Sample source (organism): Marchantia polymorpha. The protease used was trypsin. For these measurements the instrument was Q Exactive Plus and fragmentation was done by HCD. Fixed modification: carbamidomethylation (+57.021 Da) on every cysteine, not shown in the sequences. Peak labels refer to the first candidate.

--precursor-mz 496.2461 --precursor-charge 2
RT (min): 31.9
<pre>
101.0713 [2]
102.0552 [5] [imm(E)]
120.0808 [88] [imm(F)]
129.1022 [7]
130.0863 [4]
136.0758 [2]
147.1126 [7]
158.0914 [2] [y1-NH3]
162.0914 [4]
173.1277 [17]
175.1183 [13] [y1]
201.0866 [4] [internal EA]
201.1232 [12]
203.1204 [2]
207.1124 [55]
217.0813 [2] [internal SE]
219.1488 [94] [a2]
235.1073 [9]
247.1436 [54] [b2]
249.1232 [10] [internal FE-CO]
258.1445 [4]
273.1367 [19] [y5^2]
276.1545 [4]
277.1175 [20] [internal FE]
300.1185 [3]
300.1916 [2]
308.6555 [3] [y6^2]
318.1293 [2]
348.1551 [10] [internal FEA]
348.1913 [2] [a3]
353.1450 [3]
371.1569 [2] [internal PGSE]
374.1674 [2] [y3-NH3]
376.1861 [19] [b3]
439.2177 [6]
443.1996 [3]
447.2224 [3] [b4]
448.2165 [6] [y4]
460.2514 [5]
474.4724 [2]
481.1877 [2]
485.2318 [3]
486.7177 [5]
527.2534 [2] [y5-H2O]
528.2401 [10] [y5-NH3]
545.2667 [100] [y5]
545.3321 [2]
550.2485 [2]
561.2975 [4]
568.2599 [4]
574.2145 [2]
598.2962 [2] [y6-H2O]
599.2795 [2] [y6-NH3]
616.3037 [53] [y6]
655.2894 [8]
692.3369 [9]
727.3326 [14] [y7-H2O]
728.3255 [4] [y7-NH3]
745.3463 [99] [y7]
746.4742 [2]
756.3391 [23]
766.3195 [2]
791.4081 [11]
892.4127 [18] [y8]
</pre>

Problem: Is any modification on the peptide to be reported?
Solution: No.

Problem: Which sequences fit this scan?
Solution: VFEAPGSER, 99%

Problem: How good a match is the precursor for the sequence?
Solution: Against the calculated m/z of 496.2458, the error is +0.6 ppm.

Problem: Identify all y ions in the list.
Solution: y1, y4, y5, y6, y7 and y8.